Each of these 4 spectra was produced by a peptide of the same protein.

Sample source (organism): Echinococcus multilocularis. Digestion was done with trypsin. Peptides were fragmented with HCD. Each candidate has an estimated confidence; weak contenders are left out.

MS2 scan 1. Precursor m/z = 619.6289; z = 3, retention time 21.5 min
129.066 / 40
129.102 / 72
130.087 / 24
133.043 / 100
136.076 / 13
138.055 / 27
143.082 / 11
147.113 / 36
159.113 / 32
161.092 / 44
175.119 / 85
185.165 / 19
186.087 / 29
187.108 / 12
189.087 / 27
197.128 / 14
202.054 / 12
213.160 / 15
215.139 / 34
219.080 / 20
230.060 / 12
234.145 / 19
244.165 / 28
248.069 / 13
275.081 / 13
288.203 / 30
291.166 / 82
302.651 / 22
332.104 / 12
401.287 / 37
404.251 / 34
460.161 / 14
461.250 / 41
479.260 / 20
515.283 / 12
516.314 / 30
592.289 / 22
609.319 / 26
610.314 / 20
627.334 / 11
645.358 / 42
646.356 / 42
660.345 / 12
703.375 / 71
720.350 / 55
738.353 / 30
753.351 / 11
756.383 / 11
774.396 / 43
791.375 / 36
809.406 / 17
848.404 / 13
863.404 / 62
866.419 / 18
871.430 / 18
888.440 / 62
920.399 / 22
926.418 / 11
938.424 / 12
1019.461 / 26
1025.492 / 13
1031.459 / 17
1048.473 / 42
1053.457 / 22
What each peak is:
147.113 → y1 +K
234.145 → y2 +S
291.166 → y3 +G
404.251 → y4 +I
646.356 → y6 +NQ
703.375 → y7 +G
863.404 → y8 +C(cam)
479.260 → b4
809.406 → b7 +MQA
866.419 → b8 +G
129.102 → y1-18
130.087 → y1-17
515.283 → y5-17
1031.459 → y10-17
461.250 → b4-18
592.289 → b5-18
720.350 → b6-18
848.404 → b8-18
215.139 → a2
332.104 → int. C(cam)GN
460.161 → int. QC(cam)GN
133.043 → immonium C(cam)
Sequences that fit:
* ELVHMQAGQC(cam)GNQIGSK	almost certain, 99%

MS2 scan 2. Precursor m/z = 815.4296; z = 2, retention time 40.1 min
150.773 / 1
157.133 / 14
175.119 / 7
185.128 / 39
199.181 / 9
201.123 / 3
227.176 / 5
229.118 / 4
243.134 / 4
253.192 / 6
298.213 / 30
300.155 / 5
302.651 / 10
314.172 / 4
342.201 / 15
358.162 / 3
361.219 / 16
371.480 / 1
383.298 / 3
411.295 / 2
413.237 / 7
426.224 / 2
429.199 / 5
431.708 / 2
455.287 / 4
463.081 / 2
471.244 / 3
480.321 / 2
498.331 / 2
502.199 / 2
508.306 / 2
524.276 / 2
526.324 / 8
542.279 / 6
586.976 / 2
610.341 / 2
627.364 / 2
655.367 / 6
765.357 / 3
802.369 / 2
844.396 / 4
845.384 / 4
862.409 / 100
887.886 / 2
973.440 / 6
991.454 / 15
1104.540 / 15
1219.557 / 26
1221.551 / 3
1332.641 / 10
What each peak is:
175.119 → y1 +R
361.219 → y3 +SV
765.357 → y7
862.409 → y8 +P
431.708 → y8^2
991.454 → y9 +E
1104.540 → y10 +L
1219.557 → y11 +D
1332.641 → y12 +I
185.128 → b2 +AL
298.213 → b3 +L
411.295 → b4 +I
526.324 → b5 +D
844.396 → y8-18
845.384 → y8-17
973.440 → y9-18
157.133 → a2
383.298 → a4
498.331 → a5
199.181 → int. LL-28
201.123 → int. ID-28
227.176 → int. LL
229.118 → int. ID
243.134 → int. LE
342.201 → int. LID
358.162 → int. DLE
455.287 → int. LLID
471.244 → int. IDLE
502.199 → int. PGTMD
Sequences that fit:
* ALLIDLEPGTMDSVR	almost certain, 99%

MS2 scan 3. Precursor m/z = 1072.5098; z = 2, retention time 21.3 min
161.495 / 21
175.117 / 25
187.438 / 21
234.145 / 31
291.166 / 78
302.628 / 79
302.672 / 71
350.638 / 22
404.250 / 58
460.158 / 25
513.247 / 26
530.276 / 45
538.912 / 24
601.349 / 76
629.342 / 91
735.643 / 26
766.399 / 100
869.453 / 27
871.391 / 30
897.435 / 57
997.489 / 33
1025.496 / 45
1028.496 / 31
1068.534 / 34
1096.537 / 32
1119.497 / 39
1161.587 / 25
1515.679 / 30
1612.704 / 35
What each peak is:
234.145 → y2 +SK
291.166 → y3 +G
404.250 → y4 +I
1515.679 → y14
530.276 → b4
629.342 → b5 +V
766.399 → b6 +H
897.435 → b7 +M
1025.496 → b8 +Q
1096.537 → b9 +A
1612.704 → b14
513.247 → b4-17
601.349 → a5
869.453 → a7
460.158 → int. QC(cam)GN
Sequences that fit:
* MRELVHMQAGQC(cam)GNQIGSK	almost certain, 99%

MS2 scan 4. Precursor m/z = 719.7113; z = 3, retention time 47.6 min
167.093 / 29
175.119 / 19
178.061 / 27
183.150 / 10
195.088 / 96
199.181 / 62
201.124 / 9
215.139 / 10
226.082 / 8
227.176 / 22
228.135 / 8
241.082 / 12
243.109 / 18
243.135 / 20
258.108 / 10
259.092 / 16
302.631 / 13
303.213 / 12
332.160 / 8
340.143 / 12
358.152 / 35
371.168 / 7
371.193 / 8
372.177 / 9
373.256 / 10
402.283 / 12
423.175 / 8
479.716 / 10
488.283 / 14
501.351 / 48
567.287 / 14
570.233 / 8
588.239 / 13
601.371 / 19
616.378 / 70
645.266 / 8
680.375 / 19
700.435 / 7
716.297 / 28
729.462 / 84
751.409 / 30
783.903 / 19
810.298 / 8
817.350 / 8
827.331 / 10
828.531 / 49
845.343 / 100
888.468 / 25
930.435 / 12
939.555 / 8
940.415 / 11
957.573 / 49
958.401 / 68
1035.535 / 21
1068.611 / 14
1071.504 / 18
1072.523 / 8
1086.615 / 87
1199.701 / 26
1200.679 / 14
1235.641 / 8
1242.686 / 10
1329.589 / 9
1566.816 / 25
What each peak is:
303.213 → y2 +RK
402.283 → y3 +V
501.351 → y4 +V
616.378 → y5 +D
729.462 → y6 +L
828.531 → y7 +V
957.573 → y8 +E
1086.615 → y9 +E
1199.701 → y10 +I
195.088 → b2 +GH
358.152 → b3 +Y
588.239 → b5 +TE
645.266 → b6 +G
716.297 → b7 +A
845.343 → b8 +E
423.175 → b8^2
479.716 → b9^2 +L
1071.504 → b10 +I
1329.589 → b12 +EE
939.555 → y8-18
1068.611 → y9-18
340.143 → b3-18
570.233 → b5-18
827.331 → b8-18
940.415 → b9-18
167.093 → a2
817.350 → a8
199.181 → int. LI-28
215.139 → int. EL-28
227.176 → int. LI
241.082 → int. EE-18
243.135 → int. EL
258.108 → int. EGA
259.092 → int. EE
371.193 → int. GAEL
372.177 → int. IEE
Sequences that fit:
* GHYTEGAELIEEVLDVVRK	almost certain, 99%

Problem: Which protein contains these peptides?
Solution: Tubulin beta-3 chain (TUB-3, Q9NFZ5).

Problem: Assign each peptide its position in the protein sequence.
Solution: MRELVHMQAGQCGNQIGSK (1-19), ELVHMQAGQCGNQIGSK (3-19), ALLIDLEPGTMDSVR (63-77), GHYTEGAELIEEVLDVVRK (104-122).

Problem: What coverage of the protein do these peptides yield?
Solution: Coverage: 53 of 443 residues, 12%.